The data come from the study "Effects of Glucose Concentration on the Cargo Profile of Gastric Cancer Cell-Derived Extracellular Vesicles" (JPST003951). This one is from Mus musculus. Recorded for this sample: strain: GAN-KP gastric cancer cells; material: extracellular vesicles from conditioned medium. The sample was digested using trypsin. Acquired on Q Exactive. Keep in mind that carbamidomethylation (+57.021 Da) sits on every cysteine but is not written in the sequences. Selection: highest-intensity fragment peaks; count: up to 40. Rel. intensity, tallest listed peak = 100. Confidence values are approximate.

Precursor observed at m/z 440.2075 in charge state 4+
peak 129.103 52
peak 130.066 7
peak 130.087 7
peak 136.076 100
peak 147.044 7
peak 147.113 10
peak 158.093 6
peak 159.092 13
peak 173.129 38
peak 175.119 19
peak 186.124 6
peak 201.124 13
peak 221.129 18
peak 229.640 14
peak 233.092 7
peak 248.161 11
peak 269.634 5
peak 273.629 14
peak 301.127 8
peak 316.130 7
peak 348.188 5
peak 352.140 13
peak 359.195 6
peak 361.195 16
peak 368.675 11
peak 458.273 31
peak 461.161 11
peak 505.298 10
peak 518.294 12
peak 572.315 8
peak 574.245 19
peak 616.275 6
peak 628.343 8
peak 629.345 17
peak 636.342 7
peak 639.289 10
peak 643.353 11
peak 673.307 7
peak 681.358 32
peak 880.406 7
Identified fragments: 147.113 -> y1 +K; 248.161 -> y2 +T; 505.298 -> y4 +KE; 636.342 -> y5 +M; 880.406 -> y7 +DE; 129.103 -> y1-H2O; 130.087 -> y1-NH3; 359.195 -> y3-H2O; 639.289 -> y10-NH3 2+; 136.076 -> Y immonium; 159.092 -> W immonium
First choice: YDGKWEVDEMKETK 0.90
Elemental formula: C77H116N18O27S
Calculated mass: 1756.7978 Da
Explained intensity: 38%
Bonds covered: 5 of 13
Taxon: Mus musculus
Observed mass: 1756.801 Da
Order not shown by the fragments: Y1-V7, D8-E9, K11-E12